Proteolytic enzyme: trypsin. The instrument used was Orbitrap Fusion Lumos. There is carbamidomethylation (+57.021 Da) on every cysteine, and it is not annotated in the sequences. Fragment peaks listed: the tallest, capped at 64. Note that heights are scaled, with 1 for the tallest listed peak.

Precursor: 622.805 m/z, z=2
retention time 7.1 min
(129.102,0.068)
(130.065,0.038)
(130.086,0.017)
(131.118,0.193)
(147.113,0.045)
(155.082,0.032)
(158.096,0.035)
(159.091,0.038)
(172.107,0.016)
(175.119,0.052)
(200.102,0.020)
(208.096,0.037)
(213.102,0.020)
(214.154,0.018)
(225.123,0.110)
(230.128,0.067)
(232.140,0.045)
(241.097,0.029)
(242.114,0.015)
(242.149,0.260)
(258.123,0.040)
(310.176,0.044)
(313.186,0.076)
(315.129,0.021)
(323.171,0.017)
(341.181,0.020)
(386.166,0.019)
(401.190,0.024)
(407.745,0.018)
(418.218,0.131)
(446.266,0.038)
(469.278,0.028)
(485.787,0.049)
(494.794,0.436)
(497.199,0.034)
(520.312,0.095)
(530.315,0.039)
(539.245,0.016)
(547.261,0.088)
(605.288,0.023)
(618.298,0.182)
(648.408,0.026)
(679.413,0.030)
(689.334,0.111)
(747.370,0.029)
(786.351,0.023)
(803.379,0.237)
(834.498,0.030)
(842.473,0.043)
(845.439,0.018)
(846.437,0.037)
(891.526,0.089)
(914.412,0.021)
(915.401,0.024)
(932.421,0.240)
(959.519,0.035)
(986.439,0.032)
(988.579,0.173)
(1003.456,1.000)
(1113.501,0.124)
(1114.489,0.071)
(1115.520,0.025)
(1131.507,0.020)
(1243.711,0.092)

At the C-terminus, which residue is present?
Arginine [R].

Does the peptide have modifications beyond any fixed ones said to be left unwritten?
The answer is no.

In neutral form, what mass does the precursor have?
1243.595 Da, obtained as 2 × (m/z − 1.00728).

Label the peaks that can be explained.
175.119 is y1 +R, 232.140 is y2 +G, 418.218 is y3 +W, 547.261 is y4 +E, 618.298 is y5 +A, 689.334 is y6 +A, 803.379 is y7 +N, 932.421 is y8 +E, 1003.456 is y9 +A, 1131.507 is y10 +Q, 242.149 is b2 +LQ, 313.186 is b3 +A, 401.190 is y3-NH3, 786.351 is y7-NH3, 914.412 is y8-H2O, 915.401 is y8-NH3, 986.439 is y9-NH3, 1113.501 is y10-H2O, 1114.489 is y10-NH3, 225.123 is b2-NH3, 539.245 is b5-NH3, 214.154 is a2, 172.107 is int QA-CO, 200.102 is int QA, 315.129 is int AEN, 386.166 is int AENA, 159.091 is immonium W

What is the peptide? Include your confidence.
LQAENAAEWGR
Estimated probability: 99%

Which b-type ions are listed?
b2 and b3.

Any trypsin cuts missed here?
None.

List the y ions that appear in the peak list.
y1, y2, y3, y4, y5, y6, y7, y8, y9 and y10.

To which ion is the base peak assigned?
The m/z 1003.456 peak is y9, meaning the last 9 residues (AENAAEWGR), charge 1+.